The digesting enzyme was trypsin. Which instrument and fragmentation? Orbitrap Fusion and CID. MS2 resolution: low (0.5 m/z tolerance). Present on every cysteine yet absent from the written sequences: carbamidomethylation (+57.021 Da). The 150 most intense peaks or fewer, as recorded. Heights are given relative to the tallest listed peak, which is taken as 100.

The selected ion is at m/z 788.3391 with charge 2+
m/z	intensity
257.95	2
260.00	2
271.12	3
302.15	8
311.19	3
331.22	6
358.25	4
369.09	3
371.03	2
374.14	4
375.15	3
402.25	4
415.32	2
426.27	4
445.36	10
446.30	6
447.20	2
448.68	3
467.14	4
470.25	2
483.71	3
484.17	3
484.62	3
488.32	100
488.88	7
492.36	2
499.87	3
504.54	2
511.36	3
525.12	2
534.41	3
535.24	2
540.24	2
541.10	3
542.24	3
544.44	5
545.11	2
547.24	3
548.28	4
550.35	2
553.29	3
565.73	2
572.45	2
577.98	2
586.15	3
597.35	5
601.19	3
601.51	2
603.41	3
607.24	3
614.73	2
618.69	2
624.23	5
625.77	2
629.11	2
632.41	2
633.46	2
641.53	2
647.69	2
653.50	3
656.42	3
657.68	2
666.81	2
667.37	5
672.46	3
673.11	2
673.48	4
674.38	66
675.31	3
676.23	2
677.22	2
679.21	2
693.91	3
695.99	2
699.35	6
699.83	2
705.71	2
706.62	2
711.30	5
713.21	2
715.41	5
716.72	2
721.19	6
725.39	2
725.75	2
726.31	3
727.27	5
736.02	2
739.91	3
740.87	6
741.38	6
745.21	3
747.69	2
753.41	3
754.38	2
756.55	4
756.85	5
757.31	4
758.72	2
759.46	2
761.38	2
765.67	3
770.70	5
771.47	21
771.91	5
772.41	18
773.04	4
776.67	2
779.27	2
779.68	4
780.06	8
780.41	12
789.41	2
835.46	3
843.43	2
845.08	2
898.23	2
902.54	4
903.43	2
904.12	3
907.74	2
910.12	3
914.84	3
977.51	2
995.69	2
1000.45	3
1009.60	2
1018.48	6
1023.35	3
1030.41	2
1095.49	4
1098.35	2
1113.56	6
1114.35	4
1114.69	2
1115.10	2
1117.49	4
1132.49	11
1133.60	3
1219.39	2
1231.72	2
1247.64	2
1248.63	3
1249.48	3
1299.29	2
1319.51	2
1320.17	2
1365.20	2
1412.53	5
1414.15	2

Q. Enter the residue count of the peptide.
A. 14 residues in total.

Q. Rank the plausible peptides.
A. EQADDDDDQVNAIK (confidence 99%)

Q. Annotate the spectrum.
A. 311.19: b3-H2O, 331.22: y3, 426.27: b4-H2O, 445.36: y4, 544.44: y5, 672.46: y6, 674.38: b6, 675.31: b6 isotope, 771.47: b7-H2O, 902.54: y8, 903.43: y8 isotope, 1132.49: y10, 1133.60: y10 isotope, 1412.53: b13-NH3

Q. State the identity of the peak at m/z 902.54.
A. The ion y8 accounts for m/z 902.54: the last 8 residues (DDQVNAIK), charge 1+.